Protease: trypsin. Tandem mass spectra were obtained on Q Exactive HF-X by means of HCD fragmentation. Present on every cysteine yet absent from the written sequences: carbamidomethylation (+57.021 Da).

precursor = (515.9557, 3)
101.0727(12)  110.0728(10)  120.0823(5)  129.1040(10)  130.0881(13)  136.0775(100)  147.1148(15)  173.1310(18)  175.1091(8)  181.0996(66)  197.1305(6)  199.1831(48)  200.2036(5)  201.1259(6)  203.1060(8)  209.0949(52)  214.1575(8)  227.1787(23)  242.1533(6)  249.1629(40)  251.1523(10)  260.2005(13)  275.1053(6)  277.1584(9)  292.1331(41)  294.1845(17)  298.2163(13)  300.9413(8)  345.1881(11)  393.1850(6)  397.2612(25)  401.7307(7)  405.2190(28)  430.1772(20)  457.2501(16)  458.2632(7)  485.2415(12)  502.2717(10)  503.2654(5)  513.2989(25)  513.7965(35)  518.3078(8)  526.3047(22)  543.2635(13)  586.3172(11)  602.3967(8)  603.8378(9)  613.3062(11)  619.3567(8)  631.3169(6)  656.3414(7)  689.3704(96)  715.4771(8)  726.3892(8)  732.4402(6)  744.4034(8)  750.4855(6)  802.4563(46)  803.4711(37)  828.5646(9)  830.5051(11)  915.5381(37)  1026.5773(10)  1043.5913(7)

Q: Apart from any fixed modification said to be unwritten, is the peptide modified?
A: The answer is no.

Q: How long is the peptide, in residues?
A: 12 residues in total.

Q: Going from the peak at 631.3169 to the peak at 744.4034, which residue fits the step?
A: The match is leucine or isoleucine (L/I): gap 113.0865, residue mass 113.0841.

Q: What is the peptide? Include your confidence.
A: EPLYQLIYEHLK
Probability correct: 99%
Alternative assignments: none in contention

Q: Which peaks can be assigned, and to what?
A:
101.0727  Imm-Q
110.0728  Imm-H
129.1040  y1-H2O
130.0881  y1-NH3
136.0775  Imm-Y
147.1148  y1
199.1831  int LI-CO
209.0949  b2-H2O
214.1575  int QL-CO
227.1787  int LI
242.1533  int QL
249.1629  int LY-CO
251.1523  int HL
260.2005  y2
277.1584  int LY
292.1331  int YQ
345.1881  y5^2
397.2612  y3
401.7307  y6^2
405.2190  int LYQ
430.1772  int YEH
485.2415  b4-H2O
502.2717  int PLYQ
513.2989  y8-H2O^2
513.7965  y8-NH3^2
518.3078  int LYQL
526.3047  y4
543.2635  int IYEH
603.8378  y9^2
613.3062  b5-H2O
631.3169  b5
689.3704  y5
726.3892  b6-H2O
744.4034  b6
802.4563  y6
915.5381  y7
1026.5773  y8-NH3

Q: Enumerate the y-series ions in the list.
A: y1, y2, y3, y4, y5, y6, y7 and y9.